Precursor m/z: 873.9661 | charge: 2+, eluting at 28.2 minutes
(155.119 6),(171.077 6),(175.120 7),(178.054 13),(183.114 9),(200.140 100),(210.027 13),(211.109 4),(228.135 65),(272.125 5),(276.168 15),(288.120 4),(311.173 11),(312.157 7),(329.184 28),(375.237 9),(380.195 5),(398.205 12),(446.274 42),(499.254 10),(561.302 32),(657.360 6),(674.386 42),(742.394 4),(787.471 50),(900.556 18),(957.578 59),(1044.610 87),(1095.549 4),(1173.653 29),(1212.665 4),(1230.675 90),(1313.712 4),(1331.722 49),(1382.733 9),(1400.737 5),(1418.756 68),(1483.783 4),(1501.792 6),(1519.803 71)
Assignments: [(175.12, "y1"), (200.14, "a2"), (211.11, "b2-17"), (228.14, "b2"), (276.17, "y2"), (288.12, "internal TGE"), (311.17, "b3-18"), (312.16, "b3-17"), (329.18, "b3"), (375.24, "y3"), (398.21, "b4-18"), (446.27, "y4"), (499.25, "b5-18"), (561.30, "y5"), (657.36, "y6-17"), (674.39, "y6"), (787.47, "y7"), (900.56, "y8"), (957.58, "y9"), (1044.61, "y10"), (1173.65, "y11"), (1212.67, "y12-18"), (1230.68, "y12"), (1313.71, "y13-18"), (1331.72, "y13"), (1400.74, "y14-18"), (1418.76, "y14"), (1501.79, "y15-18"), (1519.80, "y15")]
Best hit: NITSTGESGLLLDAVTR, 0.99
PTMs: none | Share of listed intensity explained: 92% | Bonds covered: 15 of 16 | Protein match: Ion-translocating oxidoreductase complex subunit D (rfnD, Q1Q5X4) | Residues: 165-181 | Neutral mass: 1745.918 Da

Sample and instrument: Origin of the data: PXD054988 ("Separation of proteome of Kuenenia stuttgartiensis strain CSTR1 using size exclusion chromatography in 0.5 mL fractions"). Sampled organism(s): Candidatus Kuenenia stuttgartensis. The sample: run type: fraction series; strain: CSTR1; material: cell extract; extract: size exclusion fraction F3 (0.5 mL); fraction: F3. enzyme=trypsin. Instrument: Orbitrap Fusion (fragmentation by HCD).